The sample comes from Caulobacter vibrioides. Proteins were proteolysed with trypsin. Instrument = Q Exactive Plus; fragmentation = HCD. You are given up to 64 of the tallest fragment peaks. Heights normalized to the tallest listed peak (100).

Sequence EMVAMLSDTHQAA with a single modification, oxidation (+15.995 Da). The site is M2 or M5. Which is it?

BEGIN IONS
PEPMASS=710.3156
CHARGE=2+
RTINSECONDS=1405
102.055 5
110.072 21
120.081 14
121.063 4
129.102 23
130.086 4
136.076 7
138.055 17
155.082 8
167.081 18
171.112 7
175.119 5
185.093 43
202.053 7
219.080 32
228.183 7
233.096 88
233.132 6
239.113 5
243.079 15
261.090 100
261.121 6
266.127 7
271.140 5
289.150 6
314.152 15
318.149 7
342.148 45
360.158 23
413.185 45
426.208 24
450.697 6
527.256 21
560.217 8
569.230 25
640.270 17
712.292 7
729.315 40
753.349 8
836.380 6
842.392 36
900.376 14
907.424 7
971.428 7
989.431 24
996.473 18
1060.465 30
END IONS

Answer: M5 (EMVAM[+15.9949]LSDTHQAA). b2 at 261.090, y9 at 989.431 and y10 at 1060.465: consistent with M5, not with M2.

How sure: 0.99
Peak assignments:
* 102.055 = a1
* 110.072 = H immonium
* 171.112 = VA internal
* 219.080 = AM[+15.9949] internal
* 233.096 = a2
* 239.113 = TH internal
* 243.079 = b2-H2O
* 261.090 = b2
* 266.127 = HQ internal
* 271.140 = y3-H2O
* 289.150 = y3
* 318.149 = VAM[+15.9949] internal
* 342.148 = b3-H2O
* 360.158 = b3
* 413.185 = b4-H2O
* 426.208 = y4
* 527.256 = y5
* 560.217 = b5-H2O
* 712.292 = y7-NH3
* 729.315 = y7
* 842.392 = y8
* 971.428 = y9-H2O
* 989.431 = y9
* 996.473 = y10-CH4SO
* 1060.465 = y10